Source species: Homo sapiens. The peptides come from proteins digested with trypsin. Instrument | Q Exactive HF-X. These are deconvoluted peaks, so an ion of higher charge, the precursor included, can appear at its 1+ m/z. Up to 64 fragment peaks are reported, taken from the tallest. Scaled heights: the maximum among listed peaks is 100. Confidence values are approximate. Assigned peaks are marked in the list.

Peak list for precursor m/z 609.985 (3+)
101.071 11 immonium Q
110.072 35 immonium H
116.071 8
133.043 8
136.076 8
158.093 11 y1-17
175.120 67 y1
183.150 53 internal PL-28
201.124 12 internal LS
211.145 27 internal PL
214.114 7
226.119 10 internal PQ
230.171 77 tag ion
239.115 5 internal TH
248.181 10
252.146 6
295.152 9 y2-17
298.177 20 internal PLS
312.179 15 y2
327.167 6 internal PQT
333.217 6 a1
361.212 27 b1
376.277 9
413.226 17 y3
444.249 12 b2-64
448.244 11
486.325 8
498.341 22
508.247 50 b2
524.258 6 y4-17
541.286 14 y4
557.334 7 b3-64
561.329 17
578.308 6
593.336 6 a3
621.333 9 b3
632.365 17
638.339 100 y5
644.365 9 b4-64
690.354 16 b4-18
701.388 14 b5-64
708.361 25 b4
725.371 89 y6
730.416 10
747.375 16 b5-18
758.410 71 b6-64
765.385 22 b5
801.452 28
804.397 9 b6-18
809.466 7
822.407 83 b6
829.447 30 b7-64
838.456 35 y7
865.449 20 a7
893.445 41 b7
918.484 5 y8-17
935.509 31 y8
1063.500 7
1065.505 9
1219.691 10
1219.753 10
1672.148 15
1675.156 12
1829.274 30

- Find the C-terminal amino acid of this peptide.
  The residue is arginine (R).

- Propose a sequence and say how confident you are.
  (+229.16)-MM(+15.99)LSGGAPLSPQTHR
How sure: 99%

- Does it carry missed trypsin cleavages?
  There are none.